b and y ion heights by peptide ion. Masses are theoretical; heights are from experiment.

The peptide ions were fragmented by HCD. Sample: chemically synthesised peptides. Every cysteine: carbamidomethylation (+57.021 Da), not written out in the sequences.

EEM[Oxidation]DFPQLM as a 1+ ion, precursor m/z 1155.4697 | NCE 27
150.06   1 <y1+>
259.09   1 <b2+>
263.14   1 <y2+>
391.20   3 <y3+>
406.13   2 <b3+>
488.25   100 <y4+>
521.15   9 <b4+>
635.32   8 <y5+>
668.22   16 <b5+>
765.28   2 <b6+>
893.33   6 <b7+>
1006.42   9 <b8+>

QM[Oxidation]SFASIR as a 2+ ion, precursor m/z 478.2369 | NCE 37
175.12   39 <y1+>
276.10   3 <b2+>
288.20   8 <y2+>
375.24   35 <y3+>
446.27   73 <y4+>
593.34   35 <y5+>
680.37   100 <y6+>
827.41   1 <y7+>

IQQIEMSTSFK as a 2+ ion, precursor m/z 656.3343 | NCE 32
147.11   47 <y1+>
242.15   100 <b2+>
294.18   11 <y2+>
370.21   42 <b3+>
381.21   18 <y3+>
471.73   5 <y8++>
482.26   27 <y4+>
569.29   43 <y5+>
700.33   53 <y6+>
829.38   95 <y7+>
942.46   64 <y8+>
1070.52   96 <y9+>

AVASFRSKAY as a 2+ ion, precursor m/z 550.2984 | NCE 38
171.11   34 <b2+>
182.08   15 <y1+>
242.15   4 <b3+>
253.12   6 <y2+>
381.21   1 <y3+>
424.24   3 <b8++>
429.73   3 <y7++>
459.76   5 <b9++>
465.25   8 <y8++>
468.25   2 <y4+>
514.78   3 <y9++>
624.35   4 <y5+>
632.35   2 <b6+>
719.38   1 <b7+>
771.41   9 <y6+>
847.48   9 <b8+>
858.45   34 <y7+>
918.52   2 <b9+>
929.48   100 <y8+>
1028.55   4 <y9+>

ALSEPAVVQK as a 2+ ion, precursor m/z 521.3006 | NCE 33
147.11   7 <y1+>
185.13   35 <b2+>
272.16   10 <b3+>
275.17   15 <y2+>
321.20   29 <y6++>
374.24   28 <y3+>
401.20   2 <b4+>
473.31   11 <y4+>
544.35   7 <y5+>
641.40   100 <y6+>
770.44   8 <y7+>
857.47   59 <y8+>
970.56   1 <y9+>

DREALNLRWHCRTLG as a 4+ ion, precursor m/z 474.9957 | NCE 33
189.12   6 <y2+>
201.09   2 <b3++>
236.61   3 <b4++>
272.14   6 <b2+>
372.18   5 <y6++>
400.21   3 <y9+++>
401.18   34 <b3+>
431.23   5 <b10+++>
438.23   8 <y10+++>
465.22   3 <y7++>
472.22   100 <b4+>
475.92   15 <y11+++>
484.77   11 <b8++>
536.60   10 <b12+++>
543.27   16 <y8++>
570.29   8 <b13+++>
577.81   3 <b9++>
585.30   18 <b5+>
599.82   31 <y9++>
606.30   37 <y5+>
607.98   3 <b14+++>
646.34   6 <b10++>
656.84   74 <y10++>
699.34   6 <b6+>
713.38   8 <y11++>
743.36   3 <y6+>
929.44   2 <y7+>

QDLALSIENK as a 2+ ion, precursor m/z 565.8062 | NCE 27
147.11   5 <y1+>
244.09   32 <b2+>
261.16   23 <y2+>
352.20   3 <y6++>
357.18   22 <b3+>
387.72   1 <y7++>
390.20   15 <y3+>
428.21   11 <b4+>
444.26   3 <y8++>
503.28   18 <y4+>
541.30   4 <b5+>
590.31   100 <y5+>
628.33   1 <b6+>
703.40   68 <y6+>
774.44   48 <y7+>
870.46   1 <b8+>
887.52   32 <y8+>
1002.55   10 <y9+>

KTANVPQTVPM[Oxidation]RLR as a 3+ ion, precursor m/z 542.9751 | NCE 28
175.12   9 <y1+>
230.15   4 <b2+>
288.20   9 <y2+>
514.30   4 <b5+>
557.31   39 <y9++>
606.85   9 <y10++>
663.87   13 <y11++>
688.39   4 <y5+>
699.39   61 <y12++>
749.91   100 <y13++>